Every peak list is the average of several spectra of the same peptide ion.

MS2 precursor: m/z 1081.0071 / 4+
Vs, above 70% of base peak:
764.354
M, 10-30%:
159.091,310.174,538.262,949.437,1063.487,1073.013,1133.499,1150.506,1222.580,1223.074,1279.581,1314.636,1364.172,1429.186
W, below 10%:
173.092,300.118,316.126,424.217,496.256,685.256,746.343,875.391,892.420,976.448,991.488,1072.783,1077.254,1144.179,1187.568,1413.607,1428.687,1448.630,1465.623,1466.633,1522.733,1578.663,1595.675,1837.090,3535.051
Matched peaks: y(2) = 310.17, y(3) = 424.22, y(4) = 538.26, y(6) = 764.35, y(7) = 892.42, y(8) = 949.44, y(10) = 1150.51, y(11) = 1279.58, y(12) = 1465.62, y(26)^2 = 1522.73, b(8) = 976.45, b(9) = 1063.49, b(17)^2 = 991.49, b(18)^2 = 1073.01, b(21)^2 = 1222.58, b(23)^2 = 1314.64, b(24)^2 = 1364.17, b(25)^2 = 1428.69, y(6)-H2O = 746.34, y(7)-NH3 = 875.39, y(10)-NH3 = 1133.50, y(12)-NH3 = 1448.63, int(PSD) = 300.12, int(EW) = 316.13, int(KGFY) = 496.26, immonium W = 159.09, b(21)^2+i = 1223.07, b(25)^2+i = 1429.19
Peptide: EEM[Oxidation]TKNQVSLTC[Carbamidomethyl]LVKGFYPSDIAVEWESNGQPENNYK, high, 90%
Mods: oxidation on M3 and carbamidomethylation on C12 | Molecular formula: C188H286N48O65S2 | Calculated mass: 4319.9991 Da | Share of listed intensity explained: 87% | Order not fixed by the main ion series: E1-V8, L10-T11, C12-F17, P19-D21, I22-A23, S28-N29, P32-E33, Y36-K37

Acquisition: MS/MS fragmentation: HCD.